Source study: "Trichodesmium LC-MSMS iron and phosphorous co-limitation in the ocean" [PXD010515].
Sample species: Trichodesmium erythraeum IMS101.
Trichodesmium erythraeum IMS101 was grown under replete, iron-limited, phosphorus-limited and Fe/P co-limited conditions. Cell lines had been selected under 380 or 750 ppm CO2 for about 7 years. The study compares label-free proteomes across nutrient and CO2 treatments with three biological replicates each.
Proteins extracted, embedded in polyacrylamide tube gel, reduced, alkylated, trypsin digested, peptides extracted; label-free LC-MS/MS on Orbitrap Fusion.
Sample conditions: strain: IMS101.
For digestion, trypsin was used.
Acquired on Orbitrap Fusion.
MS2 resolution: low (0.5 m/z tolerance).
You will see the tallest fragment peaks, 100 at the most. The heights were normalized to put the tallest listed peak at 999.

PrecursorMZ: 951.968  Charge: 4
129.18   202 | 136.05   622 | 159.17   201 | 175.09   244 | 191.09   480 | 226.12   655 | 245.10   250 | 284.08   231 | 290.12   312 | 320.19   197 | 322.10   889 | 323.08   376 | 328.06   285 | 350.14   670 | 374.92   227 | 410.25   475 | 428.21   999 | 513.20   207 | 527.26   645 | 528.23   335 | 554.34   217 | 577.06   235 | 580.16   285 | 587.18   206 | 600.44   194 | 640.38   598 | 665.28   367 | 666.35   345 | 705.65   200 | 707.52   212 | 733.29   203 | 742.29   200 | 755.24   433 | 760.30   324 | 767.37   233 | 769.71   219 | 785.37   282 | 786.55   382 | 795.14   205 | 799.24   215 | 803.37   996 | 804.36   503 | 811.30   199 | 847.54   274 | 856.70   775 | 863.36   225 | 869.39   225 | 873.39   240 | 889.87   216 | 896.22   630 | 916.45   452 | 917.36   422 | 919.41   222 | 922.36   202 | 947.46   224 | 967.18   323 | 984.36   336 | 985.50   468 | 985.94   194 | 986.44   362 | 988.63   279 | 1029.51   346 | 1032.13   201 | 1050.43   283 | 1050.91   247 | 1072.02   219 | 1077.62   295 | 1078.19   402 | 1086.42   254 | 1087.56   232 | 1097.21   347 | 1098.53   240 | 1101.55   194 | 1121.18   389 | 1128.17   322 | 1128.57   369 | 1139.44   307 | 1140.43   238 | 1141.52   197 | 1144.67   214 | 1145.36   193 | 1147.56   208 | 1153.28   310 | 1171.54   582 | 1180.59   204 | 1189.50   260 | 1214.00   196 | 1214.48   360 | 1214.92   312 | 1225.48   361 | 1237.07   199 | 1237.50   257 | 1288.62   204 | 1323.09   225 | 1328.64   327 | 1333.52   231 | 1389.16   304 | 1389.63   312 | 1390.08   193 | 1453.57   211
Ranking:
* YWPKPNNNFGDMSGNLTRPSTAPDDIIYLVHSGK (confidence 99%)
Calculated mass: 3803.8366 Da | Explained intensity: 36% | Backbone bonds with an ion: 18 of 33 | Protein: 4-hydroxybenzoate brominase (decarboxylating) (Tery_3826, Q10Y04) | Observed mass: 3803.843 Da | Order not shown by the fragments: P3-K4, P5-N7, N8-G10, S13-L16, T17-S20, P23-D24, H31-K34
Peaks accounted for: [(129.18, "y1-H2O"), (136.05, "imm(Y)"), (159.17, "imm(W)"), (322.10, "a2"), (350.14, "b2"), (428.21, "y4"), (527.26, "y5"), (640.38, "y6"), (733.29, "y20^3 or b12^2"), (785.37, "y7-H2O"), (803.37, "y7"), (804.36, "y7 13C"), (863.36, "y24^3"), (916.45, "y8"), (947.46, "prec-H2O^4"), (985.50, "y18^2"), (1029.51, "y9"), (1077.62, "y30^3"), (1139.44, "b20^2"), (1144.67, "y10"), (1171.54, "y22^2"), (1180.59, "b21-H2O^2"), (1189.50, "b21^2"), (1214.92, "y33^3"), (1225.48, "b22^2"), (1237.07, "y23^2"), (1333.52, "b11"), (1453.57, "y27^2")]